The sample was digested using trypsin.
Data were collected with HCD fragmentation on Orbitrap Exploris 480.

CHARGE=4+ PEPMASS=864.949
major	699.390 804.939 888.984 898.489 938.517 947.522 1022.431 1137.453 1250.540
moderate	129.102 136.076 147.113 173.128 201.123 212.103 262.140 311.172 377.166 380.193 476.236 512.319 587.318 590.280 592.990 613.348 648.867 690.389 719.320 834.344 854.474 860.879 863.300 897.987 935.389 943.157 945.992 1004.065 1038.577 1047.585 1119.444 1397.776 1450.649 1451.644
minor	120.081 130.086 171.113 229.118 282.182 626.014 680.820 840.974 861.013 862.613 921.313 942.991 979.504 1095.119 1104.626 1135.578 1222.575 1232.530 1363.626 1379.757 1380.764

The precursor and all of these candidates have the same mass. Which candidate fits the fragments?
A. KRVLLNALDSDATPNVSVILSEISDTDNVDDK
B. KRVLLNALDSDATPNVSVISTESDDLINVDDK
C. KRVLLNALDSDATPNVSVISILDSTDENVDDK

Choice C (KRVLLNALDSDATPNVSVISILDSTDENVDDK). Matched fragment ions of the b and y series: 17 for A, 18 for B and 24 for C.

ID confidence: near certain, 99%
What each peak is: 1137.453 = y10 | 888.984 = b17-18^2+ | 1250.540 = y11 | 699.390 = b13^2+ | 898.489 = b17^2+ 13C | 804.939 = b15^2+ | 938.517 = b18-18^2+ | 1022.431 = y9 | 947.522 = b18^2+ | 854.474 = b16^2+ | 1038.577 = b20-18^2+ | 377.166 = y3 | 897.987 = b17^2+ | 834.344 = y7 | 212.103 = internal PN | 719.320 = y6 | 935.389 = y8 | 262.140 = y2 | 690.389 = b13-18^2+ | 1047.585 = b20^2+ | 590.280 = y5 | 173.128 = internal IS-28 | 201.123 = internal IS | 1397.776 = b13 | 1451.644 = y13 13C | 147.113 = y1 | 512.319 = b9^2+ | 648.867 = b12^2+ | 1450.649 = y13 | 129.102 = y1-18 | 311.172 = internal PNV | 476.236 = y4 | 613.348 = b11^2+ | 1119.444 = y10-18 | 1004.065 = b19^2+ | 1363.626 = y12 | 1095.119 = b21-18^2+ | 1232.530 = y11-18 | 229.118 = internal LD | 130.086 = y1-17 | 1380.764 = b13-18 13C | 1379.757 = b13-18